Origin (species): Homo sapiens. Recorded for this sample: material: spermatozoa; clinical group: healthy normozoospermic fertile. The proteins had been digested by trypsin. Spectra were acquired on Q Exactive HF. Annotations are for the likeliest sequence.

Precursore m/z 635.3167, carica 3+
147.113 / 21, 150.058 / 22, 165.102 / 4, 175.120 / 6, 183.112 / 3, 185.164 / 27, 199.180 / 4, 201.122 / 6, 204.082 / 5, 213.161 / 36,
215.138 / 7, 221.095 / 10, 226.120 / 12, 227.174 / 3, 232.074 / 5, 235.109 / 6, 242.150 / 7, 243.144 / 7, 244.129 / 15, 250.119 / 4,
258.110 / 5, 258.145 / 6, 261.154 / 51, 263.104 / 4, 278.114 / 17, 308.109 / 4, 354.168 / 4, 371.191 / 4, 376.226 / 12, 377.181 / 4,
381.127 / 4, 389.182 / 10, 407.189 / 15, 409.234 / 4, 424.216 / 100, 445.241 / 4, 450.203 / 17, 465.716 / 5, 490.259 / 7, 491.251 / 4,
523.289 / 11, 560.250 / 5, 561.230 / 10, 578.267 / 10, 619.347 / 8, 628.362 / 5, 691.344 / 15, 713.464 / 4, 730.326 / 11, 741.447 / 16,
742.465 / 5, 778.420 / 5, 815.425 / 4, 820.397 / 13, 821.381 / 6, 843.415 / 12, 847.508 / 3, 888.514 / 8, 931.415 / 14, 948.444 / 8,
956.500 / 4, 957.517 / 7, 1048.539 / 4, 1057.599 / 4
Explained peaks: y1 (147.11); b2-H2O (226.12); b2 (244.13); int. LQE (371.19); y3 (450.20); y7-H2O++ (465.72); y4-H2O (560.25); y4-NH3 (561.23); y4 (578.27); y5 (691.34); b6 (730.33); y6 (820.40); b7 (843.42); y7-NH3 (931.42); y7 (948.44); b8 (956.50)
Candidates: {"DKEVEELLQEIQC[Carbamidomethyl]E[Methyl]K": 0.90}
Modified residues: carbamidomethylation on C13 and methylation on E14
Precursor mass error: +2.0 ppm
Intensity explained: 26%
Backbone bonds with an ion: 9 of 14
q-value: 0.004
Species: Homo sapiens
Observed mass: 1902.928 Da
Stretches of unproven order: D1-K2, E3-E6, C13-E14